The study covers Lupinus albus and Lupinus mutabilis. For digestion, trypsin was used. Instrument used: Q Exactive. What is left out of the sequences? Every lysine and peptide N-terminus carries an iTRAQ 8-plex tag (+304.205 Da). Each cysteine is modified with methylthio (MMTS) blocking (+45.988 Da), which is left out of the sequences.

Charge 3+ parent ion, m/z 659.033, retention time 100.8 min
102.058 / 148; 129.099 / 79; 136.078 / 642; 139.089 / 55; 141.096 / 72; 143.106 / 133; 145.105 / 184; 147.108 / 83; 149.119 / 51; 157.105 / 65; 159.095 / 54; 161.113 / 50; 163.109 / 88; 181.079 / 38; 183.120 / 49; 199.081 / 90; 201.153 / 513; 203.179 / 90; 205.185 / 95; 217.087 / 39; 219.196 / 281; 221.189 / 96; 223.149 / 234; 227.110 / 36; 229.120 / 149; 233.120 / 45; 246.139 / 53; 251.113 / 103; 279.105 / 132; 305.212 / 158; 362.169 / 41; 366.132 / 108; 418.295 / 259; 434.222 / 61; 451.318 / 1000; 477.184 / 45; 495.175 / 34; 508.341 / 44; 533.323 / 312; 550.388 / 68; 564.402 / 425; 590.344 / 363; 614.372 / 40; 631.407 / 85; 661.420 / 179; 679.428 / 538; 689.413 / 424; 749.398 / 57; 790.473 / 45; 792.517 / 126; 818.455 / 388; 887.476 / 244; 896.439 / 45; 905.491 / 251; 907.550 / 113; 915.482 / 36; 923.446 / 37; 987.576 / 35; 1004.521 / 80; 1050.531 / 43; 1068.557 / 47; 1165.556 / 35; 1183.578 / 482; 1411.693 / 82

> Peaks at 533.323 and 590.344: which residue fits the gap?
Difference 57.021, in line with glycine (G) (residue mass 57.021).

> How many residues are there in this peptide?
The peptide is 12 residues long.

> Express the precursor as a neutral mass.
Multiplying (m/z − 1.00728) by 3 gives a neutral mass of 1974.077 Da.

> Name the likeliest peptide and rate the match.
- LDGVESYDIDLK (confidence 0.99)

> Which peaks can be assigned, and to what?
- y(1) +K, 451.318
- y(2) +L, 564.402
- y(3) +D, 679.428
- y(4) +I, 792.517
- b(1) +L, 418.295
- b(2) +D, 533.323
- b(3) +G, 590.344
- b(4) +V, 689.413
- b(5) +E, 818.455
- b(6) +S, 905.491
- b(7) +Y, 1068.557
- b(8) +D, 1183.578
- b(10) +ID, 1411.693
- y(3)-H2O, 661.420
- b(6)-H2O, 887.476
- b(7)-H2O, 1050.531
- VE internal, 229.120
- SYD internal, 366.132
- ESYD internal, 495.175
- cleaved tag, 305.212

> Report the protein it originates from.
Putative heavy metal-associated domain, HMA (Lalb_Chr06g0170191, A0A6A4QE12, Lupinus albus), residues 27 to 38 (not unique: other genes encoding it, 1).

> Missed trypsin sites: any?
No, none.

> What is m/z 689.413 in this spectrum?
The identity of the m/z 689.413 peak is b(4): the first 4 residues (LDGV), charge 1+.

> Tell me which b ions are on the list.
b1, b2, b3, b4, b5, b6, b7, b8 and b10.